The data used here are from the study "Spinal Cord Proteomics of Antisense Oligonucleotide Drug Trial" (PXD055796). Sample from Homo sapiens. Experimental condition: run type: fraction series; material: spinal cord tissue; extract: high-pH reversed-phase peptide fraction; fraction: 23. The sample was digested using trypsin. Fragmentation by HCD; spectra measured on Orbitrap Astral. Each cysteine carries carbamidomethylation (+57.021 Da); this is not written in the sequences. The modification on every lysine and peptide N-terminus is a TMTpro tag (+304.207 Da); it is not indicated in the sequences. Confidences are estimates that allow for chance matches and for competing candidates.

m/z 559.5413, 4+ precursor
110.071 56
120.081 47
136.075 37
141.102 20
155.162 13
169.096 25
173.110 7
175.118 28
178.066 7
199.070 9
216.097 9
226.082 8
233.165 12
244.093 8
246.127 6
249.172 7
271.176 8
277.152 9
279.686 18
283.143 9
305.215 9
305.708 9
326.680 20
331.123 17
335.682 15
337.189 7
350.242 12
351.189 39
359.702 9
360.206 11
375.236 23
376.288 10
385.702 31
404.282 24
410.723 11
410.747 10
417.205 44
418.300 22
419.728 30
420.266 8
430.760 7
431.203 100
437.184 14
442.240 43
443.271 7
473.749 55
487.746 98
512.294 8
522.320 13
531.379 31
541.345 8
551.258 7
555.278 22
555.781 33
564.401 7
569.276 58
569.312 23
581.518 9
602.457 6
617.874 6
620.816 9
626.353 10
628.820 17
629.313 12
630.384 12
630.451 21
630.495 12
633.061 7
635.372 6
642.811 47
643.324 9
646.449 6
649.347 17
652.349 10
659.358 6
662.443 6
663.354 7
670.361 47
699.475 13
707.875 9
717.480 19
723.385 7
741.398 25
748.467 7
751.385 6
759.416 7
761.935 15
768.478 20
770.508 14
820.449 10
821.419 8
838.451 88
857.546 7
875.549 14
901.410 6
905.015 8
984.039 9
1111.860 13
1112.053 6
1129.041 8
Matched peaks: b4++ 431.20, b5++ 487.75, y8 838.45, b6++ 569.28, immonium H 110.07, immonium F 120.08, b7++ 642.81, y6 670.36, b3++ 351.19, immonium Y 136.08, y8++ 419.73, y1 175.12, int(PA) 169.10, y7 741.40, b1 404.28, y5 569.31, y3 375.24, y6-H2O++ 326.68, int(PA-CO) 141.10, y6++ 335.68, int(CLY) 437.18, y8-H2O++ 410.72, a1 376.29, y6-H2O 652.35, int(LY) 277.15, tag ion 305.22, y8-NH3 821.42, b2 541.35, b2++ 271.18, y4 512.29, int(PATGHS) 551.26, y7-H2O 723.39
Potential peptides: {"VHCCLYFIPATGHSLR": 0.99}
PTMs: only the fixed ones; Mass error: -2.3 ppm; Explained intensity: 52%; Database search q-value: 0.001; From protein: Septin-9 (SEPTIN9, Q9UHD8); Residues: 408-423; Protein's organism: Homo sapiens; Neutral mass: 2234.136 Da